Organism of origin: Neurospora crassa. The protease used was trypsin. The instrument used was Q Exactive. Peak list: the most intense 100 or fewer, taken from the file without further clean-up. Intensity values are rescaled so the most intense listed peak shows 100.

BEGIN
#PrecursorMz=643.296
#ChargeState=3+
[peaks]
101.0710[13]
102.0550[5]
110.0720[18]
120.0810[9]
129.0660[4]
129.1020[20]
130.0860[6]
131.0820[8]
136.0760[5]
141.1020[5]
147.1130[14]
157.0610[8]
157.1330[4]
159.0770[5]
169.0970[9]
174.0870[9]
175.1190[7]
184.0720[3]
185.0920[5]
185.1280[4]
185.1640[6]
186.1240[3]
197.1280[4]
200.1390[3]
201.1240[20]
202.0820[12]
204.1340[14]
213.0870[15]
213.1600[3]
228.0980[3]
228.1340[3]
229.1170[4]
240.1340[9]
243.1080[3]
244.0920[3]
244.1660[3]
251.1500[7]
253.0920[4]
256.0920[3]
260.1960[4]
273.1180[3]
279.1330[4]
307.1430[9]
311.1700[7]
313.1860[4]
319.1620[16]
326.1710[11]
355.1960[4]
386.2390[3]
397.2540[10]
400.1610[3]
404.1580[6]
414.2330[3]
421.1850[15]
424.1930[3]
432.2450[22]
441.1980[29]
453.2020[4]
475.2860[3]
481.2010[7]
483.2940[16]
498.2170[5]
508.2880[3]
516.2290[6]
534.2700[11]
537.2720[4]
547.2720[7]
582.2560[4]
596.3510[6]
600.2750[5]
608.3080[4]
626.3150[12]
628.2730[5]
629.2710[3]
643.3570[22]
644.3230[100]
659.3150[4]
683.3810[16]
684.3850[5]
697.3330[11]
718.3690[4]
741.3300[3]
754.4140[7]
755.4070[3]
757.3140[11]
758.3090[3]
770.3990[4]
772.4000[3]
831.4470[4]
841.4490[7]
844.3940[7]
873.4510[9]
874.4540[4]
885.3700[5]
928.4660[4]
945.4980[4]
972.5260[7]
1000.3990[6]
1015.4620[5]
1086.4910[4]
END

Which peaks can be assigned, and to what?
147.1130 is y1 +K; 260.1960 is y2 +L; 397.2540 is y3 +H; 596.3510 is y5 +AQ; 683.3810 is y6 +S; 754.4140 is y7 +A; 841.4490 is y8 +S; 229.1170 is b2 +DL; 481.2010 is b4 +DH; 628.2730 is b5 +F; 757.3140 is b6 +E; 885.3700 is b7 +Q; 1000.3990 is b8 +D; 129.1020 is y1-18; 130.0860 is y1-17; 508.2880 is y4-17; 201.1240 is a2; 600.2750 is a5; 400.1610 is int. DHF; 424.1930 is int. SAQH; 101.0710 is imm(Q); 102.0550 is imm(E); 110.0720 is imm(H); 120.0810 is imm(F); 629.2710 is b5+i; 684.3850 is y6+i

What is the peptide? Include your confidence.
DLDHFEQDSSASAQHLK
Chance of being right: 99%